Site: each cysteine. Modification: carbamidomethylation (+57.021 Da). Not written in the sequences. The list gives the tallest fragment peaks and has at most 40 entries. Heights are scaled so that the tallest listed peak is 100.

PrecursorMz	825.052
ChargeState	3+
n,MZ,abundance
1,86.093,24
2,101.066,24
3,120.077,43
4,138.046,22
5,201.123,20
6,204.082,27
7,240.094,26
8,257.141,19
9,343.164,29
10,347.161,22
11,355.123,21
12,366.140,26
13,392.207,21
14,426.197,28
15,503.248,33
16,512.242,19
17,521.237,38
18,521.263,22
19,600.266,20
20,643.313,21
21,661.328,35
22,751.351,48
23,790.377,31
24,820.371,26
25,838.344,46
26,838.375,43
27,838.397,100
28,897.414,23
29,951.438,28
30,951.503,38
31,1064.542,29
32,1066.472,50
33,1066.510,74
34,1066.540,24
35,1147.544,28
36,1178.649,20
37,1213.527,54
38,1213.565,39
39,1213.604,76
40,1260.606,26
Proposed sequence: AFQQSVEQDNLFDISTEEGSTK
ID confidence: fairly high
PTMs: none; Intensity explained: 31%; Protein: Protein RRP5 homolog (PDCD11, Q14690); Protein's organism: Homo sapiens; Neutral mass: 2472.134 Da; Order taken from the database: A1-V6, Q8-L11, D13-I14, T16-E17, G19-K22
Peak annotations:
343.164  int. DNL
392.207  y4+
503.248  y5-H2O+
521.263  y5+
643.313  b6-H2O+
661.328  b6+
751.351  y7+
790.377  b7+
820.371  y8-H2O+
838.375  y8+
1066.472  y10+
1213.565  y11+
1260.606  b11+

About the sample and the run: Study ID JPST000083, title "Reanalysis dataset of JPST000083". Taxonomy: Homo sapiens. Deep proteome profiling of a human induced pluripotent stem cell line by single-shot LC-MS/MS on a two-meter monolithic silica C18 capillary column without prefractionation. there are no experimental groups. Sample details: strain: 414C2 induced pluripotent stem cell line; material: cells. Proteolysis was carried out with trypsin. Instrument for these spectra: TripleTOF 5600.